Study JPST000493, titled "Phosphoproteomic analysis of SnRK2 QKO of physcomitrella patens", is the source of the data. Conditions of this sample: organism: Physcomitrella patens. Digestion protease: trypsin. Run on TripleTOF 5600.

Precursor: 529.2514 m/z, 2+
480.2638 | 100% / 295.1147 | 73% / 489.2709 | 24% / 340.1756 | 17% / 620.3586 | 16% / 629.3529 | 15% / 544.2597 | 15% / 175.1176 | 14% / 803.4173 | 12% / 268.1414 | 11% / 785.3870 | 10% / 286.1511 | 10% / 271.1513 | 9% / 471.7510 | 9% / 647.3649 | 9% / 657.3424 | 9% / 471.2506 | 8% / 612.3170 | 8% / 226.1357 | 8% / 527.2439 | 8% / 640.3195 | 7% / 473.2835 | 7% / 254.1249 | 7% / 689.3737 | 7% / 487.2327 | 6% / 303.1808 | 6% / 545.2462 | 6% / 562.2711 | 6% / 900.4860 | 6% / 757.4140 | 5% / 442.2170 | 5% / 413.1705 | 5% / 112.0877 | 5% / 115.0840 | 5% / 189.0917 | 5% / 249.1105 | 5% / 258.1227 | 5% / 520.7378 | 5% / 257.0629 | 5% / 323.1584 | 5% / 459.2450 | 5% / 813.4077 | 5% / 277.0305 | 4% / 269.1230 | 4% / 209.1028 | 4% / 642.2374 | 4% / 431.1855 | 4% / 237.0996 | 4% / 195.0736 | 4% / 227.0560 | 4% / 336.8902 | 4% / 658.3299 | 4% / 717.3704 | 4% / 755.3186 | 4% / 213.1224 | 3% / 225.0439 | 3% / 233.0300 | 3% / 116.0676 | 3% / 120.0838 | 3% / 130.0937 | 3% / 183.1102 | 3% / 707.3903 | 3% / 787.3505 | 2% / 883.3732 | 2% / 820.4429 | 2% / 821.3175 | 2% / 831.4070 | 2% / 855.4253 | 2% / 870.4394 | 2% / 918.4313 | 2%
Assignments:
175.1176 → y1 +R
303.1808 → y2 +Q
473.2835 → y4 +GI
620.3586 → y5 +F
787.3505 → y6 +S(ph)
271.1513 → b2 +RN
642.2374 → b5 +S(ph)FG
755.3186 → b6 +I
883.3732 → b7 +Q
286.1511 → y2-NH3
689.3737 → y6-H3PO4
803.4173 → y7-H3PO4
254.1249 → b2-NH3
340.1756 → b3-H3PO4
487.2327 → b4-H3PO4
544.2597 → b5-H3PO4
657.3424 → b6-H3PO4
480.2638 → prec-H3PO4++
520.7378 → prec-NH3++
112.0877 → Imm-R-NH3
Shortlist:
1. RNS(ph)FGIQR (confident)
Modified residues: phosphorylation on S3; Theoretical neutral mass: 1056.4866 Da; Share of listed intensity explained: 43%; Bonds covered: 6 of 7; Precursor neutral mass: 1056.488 Da